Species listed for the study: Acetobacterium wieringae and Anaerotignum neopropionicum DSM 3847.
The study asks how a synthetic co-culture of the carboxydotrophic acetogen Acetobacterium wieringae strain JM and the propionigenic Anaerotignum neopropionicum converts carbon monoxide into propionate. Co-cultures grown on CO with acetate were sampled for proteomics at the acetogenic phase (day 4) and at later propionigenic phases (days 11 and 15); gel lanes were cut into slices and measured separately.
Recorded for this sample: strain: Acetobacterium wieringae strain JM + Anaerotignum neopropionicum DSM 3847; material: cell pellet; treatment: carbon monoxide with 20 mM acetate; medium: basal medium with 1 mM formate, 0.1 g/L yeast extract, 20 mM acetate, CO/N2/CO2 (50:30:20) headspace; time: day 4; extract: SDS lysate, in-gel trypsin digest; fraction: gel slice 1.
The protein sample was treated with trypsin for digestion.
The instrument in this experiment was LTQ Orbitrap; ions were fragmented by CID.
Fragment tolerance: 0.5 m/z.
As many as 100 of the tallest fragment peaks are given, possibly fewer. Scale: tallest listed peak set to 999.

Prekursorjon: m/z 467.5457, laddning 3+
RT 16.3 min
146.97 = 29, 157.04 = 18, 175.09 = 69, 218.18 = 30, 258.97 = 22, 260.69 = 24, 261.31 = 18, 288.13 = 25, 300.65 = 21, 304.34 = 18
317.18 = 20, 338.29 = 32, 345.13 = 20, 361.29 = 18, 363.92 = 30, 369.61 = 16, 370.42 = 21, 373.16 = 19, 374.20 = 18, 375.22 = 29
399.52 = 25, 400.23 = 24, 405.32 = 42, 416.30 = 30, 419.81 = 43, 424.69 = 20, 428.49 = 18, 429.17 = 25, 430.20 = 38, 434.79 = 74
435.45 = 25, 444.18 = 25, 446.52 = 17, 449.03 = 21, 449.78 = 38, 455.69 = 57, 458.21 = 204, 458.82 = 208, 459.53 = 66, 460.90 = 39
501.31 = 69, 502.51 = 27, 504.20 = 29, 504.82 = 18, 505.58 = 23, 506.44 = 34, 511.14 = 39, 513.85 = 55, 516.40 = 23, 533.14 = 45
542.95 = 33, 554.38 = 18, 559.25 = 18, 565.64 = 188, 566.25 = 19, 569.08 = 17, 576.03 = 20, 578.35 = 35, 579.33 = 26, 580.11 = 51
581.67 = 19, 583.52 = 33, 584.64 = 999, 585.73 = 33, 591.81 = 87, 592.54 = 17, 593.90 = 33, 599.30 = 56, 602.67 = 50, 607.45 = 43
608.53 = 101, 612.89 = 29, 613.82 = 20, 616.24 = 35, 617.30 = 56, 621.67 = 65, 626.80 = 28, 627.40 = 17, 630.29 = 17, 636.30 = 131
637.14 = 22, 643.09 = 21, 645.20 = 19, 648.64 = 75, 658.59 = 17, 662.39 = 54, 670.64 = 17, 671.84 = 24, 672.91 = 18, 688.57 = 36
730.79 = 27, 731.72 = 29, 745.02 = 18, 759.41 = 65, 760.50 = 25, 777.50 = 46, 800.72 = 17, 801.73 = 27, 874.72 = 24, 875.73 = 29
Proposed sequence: NAMDHGLESAAER
Assignment confidence: 0.90
PTMs: none
Cleavages seen: 5 of 12
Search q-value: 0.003
Neutral mass: 1399.615 Da
Order not shown by the fragments: N1-A2, D4-L7, E8-A10, A11-E12
Fragment ions: y1 175.09 | b3 317.18 | y3 375.22 | y11^2 608.53 | y6 662.39